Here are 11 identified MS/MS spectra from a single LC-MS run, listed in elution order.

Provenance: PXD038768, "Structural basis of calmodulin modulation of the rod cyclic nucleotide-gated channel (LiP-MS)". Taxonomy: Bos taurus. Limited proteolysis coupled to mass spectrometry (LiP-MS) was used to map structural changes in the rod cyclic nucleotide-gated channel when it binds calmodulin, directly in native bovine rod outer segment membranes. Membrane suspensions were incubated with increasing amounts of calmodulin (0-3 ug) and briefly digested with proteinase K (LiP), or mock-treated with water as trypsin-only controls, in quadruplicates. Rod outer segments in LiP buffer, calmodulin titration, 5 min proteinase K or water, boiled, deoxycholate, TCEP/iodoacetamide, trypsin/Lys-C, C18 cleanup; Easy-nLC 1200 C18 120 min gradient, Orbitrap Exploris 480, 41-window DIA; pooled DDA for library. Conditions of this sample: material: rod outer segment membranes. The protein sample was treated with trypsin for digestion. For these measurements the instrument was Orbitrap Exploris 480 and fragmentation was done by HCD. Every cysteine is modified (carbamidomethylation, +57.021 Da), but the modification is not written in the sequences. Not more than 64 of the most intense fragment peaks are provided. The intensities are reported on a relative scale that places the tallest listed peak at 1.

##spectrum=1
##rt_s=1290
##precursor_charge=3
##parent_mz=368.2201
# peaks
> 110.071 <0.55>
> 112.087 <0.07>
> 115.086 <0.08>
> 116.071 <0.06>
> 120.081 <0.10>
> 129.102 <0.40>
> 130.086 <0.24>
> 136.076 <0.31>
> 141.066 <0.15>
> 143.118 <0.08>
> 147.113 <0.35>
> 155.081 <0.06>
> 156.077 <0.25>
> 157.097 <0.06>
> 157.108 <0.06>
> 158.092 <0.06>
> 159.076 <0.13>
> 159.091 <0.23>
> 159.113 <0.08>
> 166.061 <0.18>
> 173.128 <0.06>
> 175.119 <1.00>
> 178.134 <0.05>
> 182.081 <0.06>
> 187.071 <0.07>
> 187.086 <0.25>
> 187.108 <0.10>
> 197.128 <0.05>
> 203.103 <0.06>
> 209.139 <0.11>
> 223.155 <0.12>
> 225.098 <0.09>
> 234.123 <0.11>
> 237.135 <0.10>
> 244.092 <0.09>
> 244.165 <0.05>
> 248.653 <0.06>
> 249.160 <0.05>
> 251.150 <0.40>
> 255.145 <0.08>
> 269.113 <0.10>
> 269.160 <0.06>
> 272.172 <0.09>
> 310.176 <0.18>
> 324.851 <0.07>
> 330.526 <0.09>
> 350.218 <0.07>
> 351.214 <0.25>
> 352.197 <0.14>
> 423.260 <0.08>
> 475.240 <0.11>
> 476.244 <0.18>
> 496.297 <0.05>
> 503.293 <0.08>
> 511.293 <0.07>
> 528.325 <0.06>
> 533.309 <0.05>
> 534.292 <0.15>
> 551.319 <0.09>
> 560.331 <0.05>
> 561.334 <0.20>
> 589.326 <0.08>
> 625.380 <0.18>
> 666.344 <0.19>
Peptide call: LHVQPQRPK - 99%
Explained intensity: 31%; Bond coverage: 8 of 8; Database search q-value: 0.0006; From protein: SRA stem-loop-interacting RNA-binding protein, mitochondrial (SLIRP, Q32P59); Taxon: Bos taurus
Fragment matches: 110.071 [Imm-H] | 112.087 [Imm-R-NH3] | 129.102 [y1-H2O] | 130.086 [y1-NH3] | 147.113 [y1] | 223.155 [a2] | 244.165 [y2] | 251.150 [b2] | 330.526 [y8(3+)] | 350.218 [b3] | 352.197 [b6(2+)] | 511.293 [y4-NH3] | 528.325 [y4] | 625.380 [y5]

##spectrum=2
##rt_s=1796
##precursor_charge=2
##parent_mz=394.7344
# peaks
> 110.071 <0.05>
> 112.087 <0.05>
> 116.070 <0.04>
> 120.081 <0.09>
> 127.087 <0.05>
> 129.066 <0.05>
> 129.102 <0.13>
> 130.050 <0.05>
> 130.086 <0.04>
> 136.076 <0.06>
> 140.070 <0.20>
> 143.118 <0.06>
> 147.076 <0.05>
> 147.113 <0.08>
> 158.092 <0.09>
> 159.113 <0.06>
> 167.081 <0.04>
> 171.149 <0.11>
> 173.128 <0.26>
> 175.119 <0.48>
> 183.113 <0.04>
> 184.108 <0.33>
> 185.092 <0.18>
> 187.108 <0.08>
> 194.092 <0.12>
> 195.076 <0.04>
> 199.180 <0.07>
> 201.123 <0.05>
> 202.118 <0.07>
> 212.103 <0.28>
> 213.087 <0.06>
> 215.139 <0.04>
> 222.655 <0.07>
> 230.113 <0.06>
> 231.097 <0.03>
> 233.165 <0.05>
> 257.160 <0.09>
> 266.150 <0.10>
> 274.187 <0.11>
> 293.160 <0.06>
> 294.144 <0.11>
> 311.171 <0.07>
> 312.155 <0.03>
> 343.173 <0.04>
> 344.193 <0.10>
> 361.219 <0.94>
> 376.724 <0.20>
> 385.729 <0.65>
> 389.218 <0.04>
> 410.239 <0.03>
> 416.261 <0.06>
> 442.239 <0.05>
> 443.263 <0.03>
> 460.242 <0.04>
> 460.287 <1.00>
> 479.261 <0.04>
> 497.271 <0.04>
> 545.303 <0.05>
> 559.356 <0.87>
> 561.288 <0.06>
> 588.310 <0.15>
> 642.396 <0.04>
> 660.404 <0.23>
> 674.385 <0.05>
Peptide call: QTVVSVR - 99%
Explained intensity: 66%; Bond coverage: 6 of 6; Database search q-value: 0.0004; From protein: Regulator of G-protein signaling 9 (RGS9, O46469); Taxon: Bos taurus
Fragment matches: 112.087 [Imm-R-NH3] | 158.092 [y1-NH3] | 159.113 [internal-VS-CO] | 173.128 [internal-TV-CO] | 175.119 [y1] | 183.113 [internal-TV-H2O] | 187.108 [internal-VS] | 201.123 [internal-TV] | 202.118 [a2] | 212.103 [b2-H2O] | 213.087 [b2-NH3] | 230.113 [b2] | 257.160 [y2-NH3] | 274.187 [y2] | 311.171 [b3-H2O] | 312.155 [b3-NH3] | 344.193 [y3-NH3] | 361.219 [y3] | 385.729 [prec-H2O(2+)] | 410.239 [b4-H2O] | 443.263 [y4-NH3] | 460.287 [y4] | 497.271 [b5-H2O] | 559.356 [y5] | 642.396 [y6-H2O] | 660.404 [y6]

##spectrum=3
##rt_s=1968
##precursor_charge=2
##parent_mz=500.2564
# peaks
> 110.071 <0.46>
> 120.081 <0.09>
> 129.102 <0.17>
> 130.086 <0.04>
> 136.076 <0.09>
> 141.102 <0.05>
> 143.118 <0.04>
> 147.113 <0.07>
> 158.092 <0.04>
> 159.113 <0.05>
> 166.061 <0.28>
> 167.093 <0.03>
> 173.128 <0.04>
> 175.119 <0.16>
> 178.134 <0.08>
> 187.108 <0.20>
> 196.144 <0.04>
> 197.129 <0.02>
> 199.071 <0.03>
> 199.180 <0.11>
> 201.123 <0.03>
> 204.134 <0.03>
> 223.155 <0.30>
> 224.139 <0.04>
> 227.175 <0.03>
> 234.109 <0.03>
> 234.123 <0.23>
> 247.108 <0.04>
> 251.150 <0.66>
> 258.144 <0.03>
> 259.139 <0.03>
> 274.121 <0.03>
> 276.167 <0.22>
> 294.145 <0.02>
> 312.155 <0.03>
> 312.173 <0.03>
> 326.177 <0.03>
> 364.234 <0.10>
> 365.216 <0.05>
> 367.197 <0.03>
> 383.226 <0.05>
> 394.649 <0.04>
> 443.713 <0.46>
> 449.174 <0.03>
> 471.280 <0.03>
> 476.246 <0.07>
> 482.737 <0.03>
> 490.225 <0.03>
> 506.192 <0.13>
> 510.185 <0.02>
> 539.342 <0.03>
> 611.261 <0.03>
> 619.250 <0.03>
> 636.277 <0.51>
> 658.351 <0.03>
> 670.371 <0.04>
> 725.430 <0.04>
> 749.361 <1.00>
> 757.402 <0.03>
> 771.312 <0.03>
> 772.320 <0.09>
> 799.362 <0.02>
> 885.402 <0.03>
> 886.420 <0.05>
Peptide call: LHLCAETR - 99%
Explained intensity: 60%; Bond coverage: 6 of 7; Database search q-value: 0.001; From protein: Pleckstrin homology domain containing B1 (PLEKHB1, A0ABZ3NNR8); Taxon: Bos taurus
Fragment matches: 110.071 [Imm-H] | 158.092 [y1-NH3] | 175.119 [y1] | 223.155 [a2] | 251.150 [b2] | 259.139 [y2-NH3] | 274.121 [internal-LC] | 276.167 [y2] | 364.234 [b3] | 443.713 [y7(2+)] | 476.246 [y4] | 619.250 [y5-NH3] | 636.277 [y5] | 749.361 [y6] | 886.420 [y7]

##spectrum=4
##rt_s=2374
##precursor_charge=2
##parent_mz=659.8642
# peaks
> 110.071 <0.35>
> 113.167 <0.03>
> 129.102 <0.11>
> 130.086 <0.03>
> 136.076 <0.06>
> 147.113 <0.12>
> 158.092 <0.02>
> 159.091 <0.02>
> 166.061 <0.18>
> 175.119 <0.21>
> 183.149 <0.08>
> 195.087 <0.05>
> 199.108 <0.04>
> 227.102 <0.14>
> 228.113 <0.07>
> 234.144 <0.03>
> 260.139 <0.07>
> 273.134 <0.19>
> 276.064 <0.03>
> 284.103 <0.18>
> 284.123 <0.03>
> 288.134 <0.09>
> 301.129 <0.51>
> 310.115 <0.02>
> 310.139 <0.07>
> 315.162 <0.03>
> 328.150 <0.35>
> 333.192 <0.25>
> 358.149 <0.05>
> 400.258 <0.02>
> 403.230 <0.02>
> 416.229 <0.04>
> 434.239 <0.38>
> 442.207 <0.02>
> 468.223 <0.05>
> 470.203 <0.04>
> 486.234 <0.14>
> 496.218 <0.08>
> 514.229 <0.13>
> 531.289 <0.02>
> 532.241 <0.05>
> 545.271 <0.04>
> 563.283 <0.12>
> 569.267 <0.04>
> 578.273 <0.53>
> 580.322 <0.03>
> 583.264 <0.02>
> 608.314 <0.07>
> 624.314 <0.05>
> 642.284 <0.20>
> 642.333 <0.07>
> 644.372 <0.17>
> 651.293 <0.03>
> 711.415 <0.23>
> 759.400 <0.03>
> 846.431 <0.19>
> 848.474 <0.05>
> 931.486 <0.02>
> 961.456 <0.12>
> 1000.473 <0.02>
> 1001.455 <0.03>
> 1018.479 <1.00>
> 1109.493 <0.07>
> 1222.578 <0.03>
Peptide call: KNDLHPTLPAGR - 90%
Explained intensity: 13%; Bond coverage: 3 of 11; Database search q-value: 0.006; From protein: Cell cycle control protein 50A (TMEM30A, Q17QL5); Taxon: Bos taurus
Fragment matches: 110.071 [Imm-H] | 158.092 [y1-NH3] | 175.119 [y1] | 416.229 [y8-NH3(2+)] | 580.322 [a5] | 608.314 [b5] | 711.415 [y7] | 848.474 [y8]

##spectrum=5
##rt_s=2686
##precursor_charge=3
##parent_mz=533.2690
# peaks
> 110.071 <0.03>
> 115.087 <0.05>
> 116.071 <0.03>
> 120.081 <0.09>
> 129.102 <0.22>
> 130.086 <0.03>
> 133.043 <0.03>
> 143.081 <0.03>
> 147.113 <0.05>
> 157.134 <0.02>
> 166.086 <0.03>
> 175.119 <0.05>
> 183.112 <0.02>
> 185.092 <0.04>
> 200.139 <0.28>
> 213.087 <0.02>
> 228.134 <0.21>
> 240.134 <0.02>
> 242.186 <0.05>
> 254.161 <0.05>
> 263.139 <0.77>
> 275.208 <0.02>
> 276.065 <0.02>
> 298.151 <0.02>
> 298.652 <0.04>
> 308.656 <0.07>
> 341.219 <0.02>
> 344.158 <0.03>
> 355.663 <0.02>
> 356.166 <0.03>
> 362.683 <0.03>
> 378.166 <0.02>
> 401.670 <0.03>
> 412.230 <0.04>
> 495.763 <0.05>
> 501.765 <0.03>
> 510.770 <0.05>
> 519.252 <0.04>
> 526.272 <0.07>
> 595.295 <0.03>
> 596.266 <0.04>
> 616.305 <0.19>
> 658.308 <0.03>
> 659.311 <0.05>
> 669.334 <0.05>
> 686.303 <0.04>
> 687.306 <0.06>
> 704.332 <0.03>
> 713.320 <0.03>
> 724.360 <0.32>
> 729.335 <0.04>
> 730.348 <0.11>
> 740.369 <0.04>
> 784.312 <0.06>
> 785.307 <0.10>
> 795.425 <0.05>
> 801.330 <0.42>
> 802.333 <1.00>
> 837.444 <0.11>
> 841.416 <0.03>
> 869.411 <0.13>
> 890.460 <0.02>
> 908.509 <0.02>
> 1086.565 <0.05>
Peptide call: RGPDATAAELPGSAER - 90%
Explained intensity: 10%; Bond coverage: 6 of 15; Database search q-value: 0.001; From protein: Alpha-2A adrenergic receptor (ADRA2A, Q28838); Taxon: Bos taurus
Fragment matches: 175.119 [y1] | 308.656 [y6(2+)] | 519.252 [y5] | 616.305 [y6] | 669.334 [b7] | 740.369 [b8] | 841.416 [a9] | 869.411 [b9]

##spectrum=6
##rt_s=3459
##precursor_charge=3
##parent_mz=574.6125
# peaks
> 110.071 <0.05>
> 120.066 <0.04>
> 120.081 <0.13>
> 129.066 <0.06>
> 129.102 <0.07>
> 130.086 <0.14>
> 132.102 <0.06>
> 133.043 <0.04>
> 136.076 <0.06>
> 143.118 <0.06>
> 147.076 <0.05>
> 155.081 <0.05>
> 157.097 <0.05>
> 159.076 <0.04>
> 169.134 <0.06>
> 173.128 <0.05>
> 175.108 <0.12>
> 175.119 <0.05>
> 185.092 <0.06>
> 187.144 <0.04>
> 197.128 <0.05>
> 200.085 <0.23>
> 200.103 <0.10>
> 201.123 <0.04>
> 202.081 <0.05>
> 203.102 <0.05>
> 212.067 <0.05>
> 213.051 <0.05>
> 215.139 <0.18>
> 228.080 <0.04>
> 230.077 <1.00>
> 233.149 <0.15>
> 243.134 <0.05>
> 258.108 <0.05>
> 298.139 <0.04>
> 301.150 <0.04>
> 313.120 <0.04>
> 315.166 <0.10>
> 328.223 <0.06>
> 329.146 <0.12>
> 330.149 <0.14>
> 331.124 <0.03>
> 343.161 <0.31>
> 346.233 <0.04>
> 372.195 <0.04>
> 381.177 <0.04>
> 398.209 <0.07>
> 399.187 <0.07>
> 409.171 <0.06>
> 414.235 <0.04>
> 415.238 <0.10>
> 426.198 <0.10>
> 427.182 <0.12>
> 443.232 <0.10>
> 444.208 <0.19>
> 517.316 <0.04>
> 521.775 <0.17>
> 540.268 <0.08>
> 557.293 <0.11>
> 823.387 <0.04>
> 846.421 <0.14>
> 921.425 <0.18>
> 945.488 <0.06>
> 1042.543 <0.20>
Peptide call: TTSDAGFPVGSHVQYR - 90%
Explained intensity: 17%; Bond coverage: 5 of 15; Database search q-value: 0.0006; From protein: Seizure 6-like protein 2 (SEZ6L2, Q29RN8); Taxon: Bos taurus
Fragment matches: 110.071 [Imm-H] | 120.081 [Imm-F] | 136.076 [Imm-Y] | 175.108 [a2] | 175.119 [y1] | 185.092 [b2-H2O] | 203.102 [b2] | 521.775 [y9(2+)] | 846.421 [y7] | 945.488 [y8] | 1042.543 [y9]

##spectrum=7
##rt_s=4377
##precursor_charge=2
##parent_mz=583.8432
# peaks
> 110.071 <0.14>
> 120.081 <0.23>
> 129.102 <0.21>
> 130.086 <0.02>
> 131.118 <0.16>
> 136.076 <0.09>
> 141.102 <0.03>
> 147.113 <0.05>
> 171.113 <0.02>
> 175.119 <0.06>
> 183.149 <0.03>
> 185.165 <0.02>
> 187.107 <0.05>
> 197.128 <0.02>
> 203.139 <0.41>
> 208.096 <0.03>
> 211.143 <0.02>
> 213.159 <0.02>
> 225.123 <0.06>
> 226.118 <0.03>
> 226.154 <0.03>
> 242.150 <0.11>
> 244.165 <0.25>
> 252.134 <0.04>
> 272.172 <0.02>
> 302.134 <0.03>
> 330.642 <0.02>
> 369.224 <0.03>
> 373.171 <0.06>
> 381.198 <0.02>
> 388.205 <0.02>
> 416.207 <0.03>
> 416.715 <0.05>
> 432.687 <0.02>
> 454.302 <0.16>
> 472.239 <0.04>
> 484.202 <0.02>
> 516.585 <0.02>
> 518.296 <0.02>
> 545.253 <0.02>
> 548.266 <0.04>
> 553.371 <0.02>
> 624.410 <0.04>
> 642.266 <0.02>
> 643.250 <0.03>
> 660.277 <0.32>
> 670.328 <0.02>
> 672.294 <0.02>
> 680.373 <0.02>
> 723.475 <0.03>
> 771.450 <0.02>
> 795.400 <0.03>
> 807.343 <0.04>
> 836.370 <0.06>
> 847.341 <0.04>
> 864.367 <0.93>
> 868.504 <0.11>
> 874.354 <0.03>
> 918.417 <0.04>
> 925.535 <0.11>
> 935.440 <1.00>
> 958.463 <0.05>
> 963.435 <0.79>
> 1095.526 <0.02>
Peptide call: LQSDVAVPIPK - 90%
Explained intensity: 17%; Bond coverage: 7 of 10; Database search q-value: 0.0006; From protein: Zeta-crystallin (CRYZ, O97764); Taxon: Bos taurus
Fragment matches: 129.102 [y1-H2O] | 130.086 [y1-NH3] | 147.113 [y1] | 225.123 [b2-NH3] | 226.154 [y2-H2O] | 242.150 [b2] | 244.165 [y2] | 454.302 [y4] | 518.296 [y10-H2O(2+)] | 553.371 [y5] | 624.410 [y6] | 723.475 [y7] | 925.535 [y9]

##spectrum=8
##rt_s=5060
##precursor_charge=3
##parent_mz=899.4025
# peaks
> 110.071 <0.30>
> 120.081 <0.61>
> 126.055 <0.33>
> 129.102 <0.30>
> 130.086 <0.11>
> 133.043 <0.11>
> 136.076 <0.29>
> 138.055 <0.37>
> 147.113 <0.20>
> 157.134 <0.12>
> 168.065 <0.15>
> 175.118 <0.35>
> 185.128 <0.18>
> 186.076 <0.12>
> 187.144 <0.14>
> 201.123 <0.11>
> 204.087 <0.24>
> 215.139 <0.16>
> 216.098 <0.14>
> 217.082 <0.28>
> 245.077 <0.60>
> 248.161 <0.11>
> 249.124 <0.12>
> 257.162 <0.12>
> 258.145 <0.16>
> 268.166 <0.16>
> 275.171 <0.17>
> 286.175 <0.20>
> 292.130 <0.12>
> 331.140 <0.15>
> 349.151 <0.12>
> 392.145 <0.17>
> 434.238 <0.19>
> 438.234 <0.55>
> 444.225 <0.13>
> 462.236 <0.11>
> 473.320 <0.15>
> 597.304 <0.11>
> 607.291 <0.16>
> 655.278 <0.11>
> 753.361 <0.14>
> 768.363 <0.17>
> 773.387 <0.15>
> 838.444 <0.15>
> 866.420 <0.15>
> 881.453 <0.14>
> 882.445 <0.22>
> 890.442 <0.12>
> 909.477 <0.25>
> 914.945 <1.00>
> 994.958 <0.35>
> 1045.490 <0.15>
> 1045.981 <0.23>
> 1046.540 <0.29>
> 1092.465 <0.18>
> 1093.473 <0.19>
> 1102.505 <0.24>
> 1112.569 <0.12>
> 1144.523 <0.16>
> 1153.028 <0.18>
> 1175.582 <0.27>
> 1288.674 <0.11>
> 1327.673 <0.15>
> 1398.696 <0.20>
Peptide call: DEFTNTCPADQEIEHAYSDVAKR - 99%
Explained intensity: 48%; Bond coverage: 15 of 22; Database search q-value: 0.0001; From protein: Chloride intracellular channel protein (CLIC6, A0ABI0P1C8); Taxon: Bos taurus
Fragment matches: 110.071 [Imm-H] | 120.081 [Imm-F] | 133.043 [Imm-C(cam)] | 136.076 [Imm-Y] | 175.118 [y1] | 216.098 [internal-TN] | 217.082 [a2] | 245.077 [b2] | 249.124 [internal-FT] | 392.145 [b3] | 473.320 [y4] | 773.387 [y13(2+)] | 838.444 [y7] | 866.420 [y15(2+)] | 909.477 [y8] | 914.945 [y16(2+)] | 994.958 [y17(2+)] | 1045.490 [y18(2+)] | 1046.540 [y9] | 1102.505 [y19(2+)] | 1144.523 [y20-NH3(2+)] | 1153.028 [y20(2+)] | 1175.582 [y10] | 1288.674 [y11]

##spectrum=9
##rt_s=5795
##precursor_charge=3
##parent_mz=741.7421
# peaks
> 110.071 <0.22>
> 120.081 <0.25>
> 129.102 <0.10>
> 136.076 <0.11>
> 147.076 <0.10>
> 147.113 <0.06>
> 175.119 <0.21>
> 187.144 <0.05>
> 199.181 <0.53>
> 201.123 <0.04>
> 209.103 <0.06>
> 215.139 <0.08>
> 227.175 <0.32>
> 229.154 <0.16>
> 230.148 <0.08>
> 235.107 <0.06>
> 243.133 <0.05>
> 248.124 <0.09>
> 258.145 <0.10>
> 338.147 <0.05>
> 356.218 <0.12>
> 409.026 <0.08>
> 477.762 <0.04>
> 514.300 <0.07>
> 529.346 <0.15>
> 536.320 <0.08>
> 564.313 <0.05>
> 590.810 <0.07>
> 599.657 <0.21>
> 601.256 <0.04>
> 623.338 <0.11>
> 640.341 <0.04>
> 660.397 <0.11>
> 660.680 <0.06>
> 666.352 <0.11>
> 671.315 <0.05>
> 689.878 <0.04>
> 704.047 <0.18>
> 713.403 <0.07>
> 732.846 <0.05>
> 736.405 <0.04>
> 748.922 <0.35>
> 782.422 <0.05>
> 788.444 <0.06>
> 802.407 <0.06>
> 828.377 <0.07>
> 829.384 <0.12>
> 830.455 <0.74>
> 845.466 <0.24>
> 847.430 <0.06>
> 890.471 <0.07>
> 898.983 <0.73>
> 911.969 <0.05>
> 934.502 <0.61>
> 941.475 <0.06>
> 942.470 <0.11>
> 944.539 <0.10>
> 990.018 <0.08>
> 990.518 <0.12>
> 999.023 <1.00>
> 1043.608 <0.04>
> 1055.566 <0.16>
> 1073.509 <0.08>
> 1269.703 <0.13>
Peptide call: LLEAHYARPEVVGQMGALLR - 99%
Explained intensity: 76%; Bond coverage: 16 of 19; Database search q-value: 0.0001; From protein: Retinol-binding protein 3 (RBP3, P12661); Taxon: Bos taurus
Fragment matches: 110.071 [Imm-H] | 136.076 [Imm-Y] | 175.119 [y1] | 199.181 [a2] | 209.103 [internal-AH] | 215.139 [internal-LE-CO] | 227.175 [b2] | 235.107 [internal-YA] | 243.133 [internal-LE] | 338.147 [internal-EAH] | 356.218 [b3] | 477.762 [b8(2+)] | 529.346 [y5] | 536.320 [a5] | 564.313 [b5] | 590.810 [b10(2+)] | 623.338 [y17(3+)] | 640.341 [b11(2+)] | 666.352 [y18(3+)] | 689.878 [b12(2+)] | 704.047 [y19(3+)] | 713.403 [y13(2+)] | 748.922 [y14(2+)] | 782.422 [b14(2+)] | 788.444 [y7] | 830.455 [y15(2+)] | 845.466 [y8] | 890.471 [y16-NH3(2+)] | 898.983 [y16(2+)] | 911.969 [b17(2+)] | 934.502 [y17(2+)] | 944.539 [y9] | 990.018 [y18-H2O(2+)] | 990.518 [y18-NH3(2+)] | 999.023 [y18(2+)] | 1043.608 [y10] | 1055.566 [y19(2+)] | 1269.703 [y12]

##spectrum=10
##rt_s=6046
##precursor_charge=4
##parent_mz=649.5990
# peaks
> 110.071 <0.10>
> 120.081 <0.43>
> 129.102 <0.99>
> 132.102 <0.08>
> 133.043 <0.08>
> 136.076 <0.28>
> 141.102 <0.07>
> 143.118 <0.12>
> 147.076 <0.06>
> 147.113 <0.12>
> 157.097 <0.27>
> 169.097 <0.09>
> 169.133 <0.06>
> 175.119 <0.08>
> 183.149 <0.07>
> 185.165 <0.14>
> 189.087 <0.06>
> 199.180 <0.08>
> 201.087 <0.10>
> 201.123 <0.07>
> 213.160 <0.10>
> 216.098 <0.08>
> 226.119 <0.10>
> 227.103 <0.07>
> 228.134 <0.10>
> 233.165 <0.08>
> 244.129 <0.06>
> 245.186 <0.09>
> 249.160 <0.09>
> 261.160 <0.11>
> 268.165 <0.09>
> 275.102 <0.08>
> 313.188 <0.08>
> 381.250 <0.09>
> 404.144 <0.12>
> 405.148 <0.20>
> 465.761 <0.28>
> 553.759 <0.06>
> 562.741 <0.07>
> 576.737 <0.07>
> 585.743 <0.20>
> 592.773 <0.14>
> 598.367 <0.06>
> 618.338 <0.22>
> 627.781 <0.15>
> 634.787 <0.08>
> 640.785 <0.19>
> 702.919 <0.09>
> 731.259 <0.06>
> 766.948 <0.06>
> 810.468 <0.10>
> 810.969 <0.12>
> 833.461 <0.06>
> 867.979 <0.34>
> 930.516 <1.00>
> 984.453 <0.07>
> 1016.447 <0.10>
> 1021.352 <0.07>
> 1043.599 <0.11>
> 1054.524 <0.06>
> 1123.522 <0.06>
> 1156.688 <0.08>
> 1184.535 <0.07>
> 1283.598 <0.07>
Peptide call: GVAEVLRDGDCPAVLIPSKPFAQR - 90%
Explained intensity: 50%; Bond coverage: 8 of 23; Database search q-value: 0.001; From protein: Choline transporter-like protein 2 (SLC44A2, A5D7H3); Taxon: Bos taurus
Fragment matches: 120.081 [Imm-F] | 129.102 [a2] | 133.043 [Imm-C(cam)] | 141.102 [internal-PA-CO] | 157.097 [b2] | 169.097 [internal-PA] | 175.119 [y1] | 185.165 [internal-VL-CO] | 201.087 [internal-AE] | 213.160 [internal-VL] | 228.134 [b3] | 268.165 [internal-PAV] | 313.188 [internal-PSK] | 381.250 [internal-PAVL] | 465.761 [y8(2+)] | 618.338 [y5] | 833.461 [y7] | 930.516 [y8] | 1043.599 [y9] | 1156.688 [y10]

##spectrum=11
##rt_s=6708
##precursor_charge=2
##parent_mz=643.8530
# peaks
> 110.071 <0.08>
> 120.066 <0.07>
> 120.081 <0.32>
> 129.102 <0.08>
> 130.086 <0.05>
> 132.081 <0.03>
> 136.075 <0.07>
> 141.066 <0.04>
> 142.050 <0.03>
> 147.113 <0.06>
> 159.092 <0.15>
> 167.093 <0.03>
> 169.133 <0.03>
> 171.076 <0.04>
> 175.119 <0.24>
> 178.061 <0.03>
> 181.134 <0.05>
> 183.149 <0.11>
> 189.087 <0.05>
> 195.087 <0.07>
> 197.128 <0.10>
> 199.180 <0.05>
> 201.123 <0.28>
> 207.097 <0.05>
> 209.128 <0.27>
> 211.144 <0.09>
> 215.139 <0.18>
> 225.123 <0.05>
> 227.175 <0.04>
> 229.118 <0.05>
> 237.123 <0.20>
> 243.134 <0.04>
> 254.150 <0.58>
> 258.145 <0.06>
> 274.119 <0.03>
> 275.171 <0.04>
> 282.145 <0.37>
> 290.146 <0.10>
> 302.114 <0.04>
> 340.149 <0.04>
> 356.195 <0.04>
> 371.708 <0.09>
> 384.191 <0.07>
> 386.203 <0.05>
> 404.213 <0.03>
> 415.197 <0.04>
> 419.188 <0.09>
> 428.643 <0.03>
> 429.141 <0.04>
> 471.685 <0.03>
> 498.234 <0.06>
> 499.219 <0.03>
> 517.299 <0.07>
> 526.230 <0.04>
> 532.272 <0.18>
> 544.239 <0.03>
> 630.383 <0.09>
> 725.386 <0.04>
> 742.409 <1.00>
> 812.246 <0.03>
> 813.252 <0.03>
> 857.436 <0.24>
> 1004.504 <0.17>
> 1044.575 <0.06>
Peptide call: EIDWLLLEQK - 99%
Explained intensity: 16%; Bond coverage: 7 of 9; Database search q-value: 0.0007; From protein: Protein kinase C epsilon type (PRKCE, F1MDC9); Taxon: Bos taurus
Fragment matches: 129.102 [y1-H2O] | 130.086 [y1-NH3] | 147.113 [y1] | 159.092 [Imm-W] | 215.139 [a2] | 225.123 [b2-H2O] | 243.134 [b2] | 258.145 [y2-NH3] | 275.171 [y2] | 340.149 [b3-H2O] | 386.203 [y3-H2O] | 404.213 [y3] | 517.299 [y4] | 526.230 [b4-H2O] | 544.239 [b4] | 630.383 [y5] | 1044.575 [y8]